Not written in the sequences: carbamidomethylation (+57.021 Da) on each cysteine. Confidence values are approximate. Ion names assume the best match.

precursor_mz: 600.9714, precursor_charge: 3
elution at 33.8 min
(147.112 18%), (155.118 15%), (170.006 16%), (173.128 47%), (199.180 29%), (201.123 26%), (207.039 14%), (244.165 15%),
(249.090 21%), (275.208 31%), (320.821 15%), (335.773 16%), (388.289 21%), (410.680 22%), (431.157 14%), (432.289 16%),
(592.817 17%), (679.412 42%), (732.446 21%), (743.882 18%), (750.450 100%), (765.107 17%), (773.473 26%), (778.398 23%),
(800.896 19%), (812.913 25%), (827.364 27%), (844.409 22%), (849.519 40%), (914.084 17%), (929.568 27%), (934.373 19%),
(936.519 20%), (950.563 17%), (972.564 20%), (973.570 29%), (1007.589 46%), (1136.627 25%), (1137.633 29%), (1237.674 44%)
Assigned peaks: 147.112: y1+; 275.208: y2+; 388.289: y3+; 679.412: y5+; 750.450: y6+; 849.519: y7+; 950.563: y8+; 1007.589: y9+; 1136.627: y10+; 1237.674: y11+; 800.896: y14++; 844.409: y15++; 201.123: b2+; 732.446: y6-H2O+; 934.373: b9-H2O+; 173.128: a2+; 249.090: int(TM(ox)); 1137.633: y10+ iso1
Putative peptide: LSDTM(ox)TEGTVATW(kyn)LKK (good)
Molecular formula: C77H129N19O28S | Calculated mass: 1799.8975 Da | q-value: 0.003 | From protein: Dihydrolipoamide acetyltransferase component of pyruvate dehydrogenase complex (Fjoh_1552, A5FJN7) | Protein's organism: Flavobacterium johnsoniae | Residues the ladder does not order: D3-M5, T12-W13

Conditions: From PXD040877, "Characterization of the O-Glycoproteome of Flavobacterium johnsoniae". Sampled organism(s): Flavobacterium johnsoniae UW101. Sample conditions: strain: UW101; extract: SDS-PAGE gel bands, trypsin digest. The protease here was trypsin. Measured on Orbitrap Fusion Lumos.